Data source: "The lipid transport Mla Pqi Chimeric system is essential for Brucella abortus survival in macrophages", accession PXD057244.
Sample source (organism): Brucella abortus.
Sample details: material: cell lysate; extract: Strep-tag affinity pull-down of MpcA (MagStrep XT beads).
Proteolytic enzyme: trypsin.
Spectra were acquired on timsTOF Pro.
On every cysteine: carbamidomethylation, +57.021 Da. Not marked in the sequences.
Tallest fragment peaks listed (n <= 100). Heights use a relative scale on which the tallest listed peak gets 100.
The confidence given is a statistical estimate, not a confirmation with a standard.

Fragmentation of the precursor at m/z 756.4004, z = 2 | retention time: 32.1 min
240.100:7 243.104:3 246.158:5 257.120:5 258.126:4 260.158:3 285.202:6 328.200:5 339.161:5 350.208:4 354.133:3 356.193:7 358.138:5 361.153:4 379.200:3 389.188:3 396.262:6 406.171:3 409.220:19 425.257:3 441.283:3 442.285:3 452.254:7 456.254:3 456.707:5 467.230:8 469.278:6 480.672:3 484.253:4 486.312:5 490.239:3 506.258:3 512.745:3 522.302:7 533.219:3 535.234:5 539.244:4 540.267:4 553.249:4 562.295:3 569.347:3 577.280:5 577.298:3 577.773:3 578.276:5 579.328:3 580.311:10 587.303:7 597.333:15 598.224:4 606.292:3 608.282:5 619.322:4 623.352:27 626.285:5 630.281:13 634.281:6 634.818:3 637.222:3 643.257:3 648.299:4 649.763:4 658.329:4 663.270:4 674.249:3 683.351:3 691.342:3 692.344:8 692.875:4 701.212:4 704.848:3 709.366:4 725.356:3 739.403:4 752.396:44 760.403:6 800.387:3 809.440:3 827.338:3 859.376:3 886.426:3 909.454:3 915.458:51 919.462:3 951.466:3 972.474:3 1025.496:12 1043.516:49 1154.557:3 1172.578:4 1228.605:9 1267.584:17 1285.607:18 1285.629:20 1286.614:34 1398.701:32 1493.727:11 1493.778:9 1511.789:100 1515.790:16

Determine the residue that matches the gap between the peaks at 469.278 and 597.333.
That is a gap of 128.055, so it matches glutamine (Q) (residue mass 128.059).

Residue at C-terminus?
Arginine, i.e. R.

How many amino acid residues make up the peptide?
13 residues.

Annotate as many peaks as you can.
| m/z | ion |
|---|---|
| 246.158 | y2 |
| 409.220 | y3 |
| 522.302 | y4 |
| 623.352 | y5 |
| 752.396 | y6 |
| 915.458 | y7 |
| 1043.516 | y8 |
| 1228.605 | y10 |
| 1398.701 | y12 |
| 469.278 | b5 |
| 597.333 | b6 |
| 760.403 | b7 |
| 1154.557 | y9-NH3 |
| 577.773 | y9-NH3^2 |
| 606.292 | y10-NH3^2 |
| 691.342 | y12-NH3^2 |
| 452.254 | b5-NH3 |
| 579.328 | b6-H2O |
| 580.311 | b6-NH3 |
| 972.474 | b9-H2O |
| 441.283 | a5 |
| 1511.789 | precursor |
| 356.193 | int IGGQ |
| 578.276 | y9-NH3^2 isotope |

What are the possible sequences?
LIGGQQYETLYAR (confidence 99%)

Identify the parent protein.
Sugar ABC transporter, periplasmic sugar-binding protein (BruAb1_0230, Q57FE7), residues 40 to 52.